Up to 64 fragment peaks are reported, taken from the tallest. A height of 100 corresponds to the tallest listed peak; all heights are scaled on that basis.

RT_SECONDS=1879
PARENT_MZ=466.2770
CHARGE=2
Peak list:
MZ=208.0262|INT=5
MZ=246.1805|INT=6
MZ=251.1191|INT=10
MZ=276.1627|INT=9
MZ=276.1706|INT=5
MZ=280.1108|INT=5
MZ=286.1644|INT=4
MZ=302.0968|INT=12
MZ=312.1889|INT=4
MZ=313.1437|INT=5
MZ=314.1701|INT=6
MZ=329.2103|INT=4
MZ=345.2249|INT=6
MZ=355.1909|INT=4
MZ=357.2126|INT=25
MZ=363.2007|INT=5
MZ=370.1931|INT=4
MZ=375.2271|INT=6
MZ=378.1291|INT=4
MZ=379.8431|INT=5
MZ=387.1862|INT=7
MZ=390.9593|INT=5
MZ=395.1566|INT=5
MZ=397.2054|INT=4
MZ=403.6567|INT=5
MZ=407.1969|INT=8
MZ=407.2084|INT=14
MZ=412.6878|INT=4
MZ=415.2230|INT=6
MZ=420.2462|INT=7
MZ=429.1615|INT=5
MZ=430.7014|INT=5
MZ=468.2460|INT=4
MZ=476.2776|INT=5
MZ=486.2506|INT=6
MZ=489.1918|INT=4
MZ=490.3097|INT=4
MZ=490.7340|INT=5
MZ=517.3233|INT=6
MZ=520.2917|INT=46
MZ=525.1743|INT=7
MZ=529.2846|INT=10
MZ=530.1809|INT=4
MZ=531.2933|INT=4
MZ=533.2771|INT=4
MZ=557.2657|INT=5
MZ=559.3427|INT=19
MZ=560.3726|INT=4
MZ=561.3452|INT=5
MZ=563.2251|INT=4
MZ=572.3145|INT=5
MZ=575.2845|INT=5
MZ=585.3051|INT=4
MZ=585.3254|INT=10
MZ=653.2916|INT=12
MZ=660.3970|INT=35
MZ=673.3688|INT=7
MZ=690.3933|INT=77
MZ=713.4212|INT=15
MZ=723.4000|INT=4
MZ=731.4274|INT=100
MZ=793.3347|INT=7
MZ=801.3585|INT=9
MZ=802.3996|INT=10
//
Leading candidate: SLATALEVK 99%
Formula: C41H74N10O14
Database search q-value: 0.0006
From protein: TonB-dependent receptor (CCNA_00573, A0A0H3C423)
Position in protein: 88-96
Taxon: Caulobacter vibrioides
Residues whose order the peaks leave open: S1-L2, A5-L6, V8-K9
Ion assignments: {"731.4274": "y7", "660.3970": "y6", "357.2126": "y3-H2O", "559.3427": "y5", "713.4212": "y7-H2O", "375.2271": "y3", "246.1805": "y2", "314.1701": "int. ALE"}
Likely also present: SALDVVAVR/2 at m/z 465.28, with y3 345.2249, b4 387.1862, b5 486.2506, b6 585.3254

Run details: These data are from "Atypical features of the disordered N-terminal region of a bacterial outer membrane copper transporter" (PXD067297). Sampled organism(s): Caulobacter vibrioides NA1000. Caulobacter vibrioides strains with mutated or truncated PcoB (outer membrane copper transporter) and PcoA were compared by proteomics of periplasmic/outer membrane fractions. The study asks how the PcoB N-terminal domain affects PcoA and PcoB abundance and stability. Experimental condition: strain: NA1000; medium: PYE. Proteolysis: trypsin. The mass spectrometer was timsTOF Pro.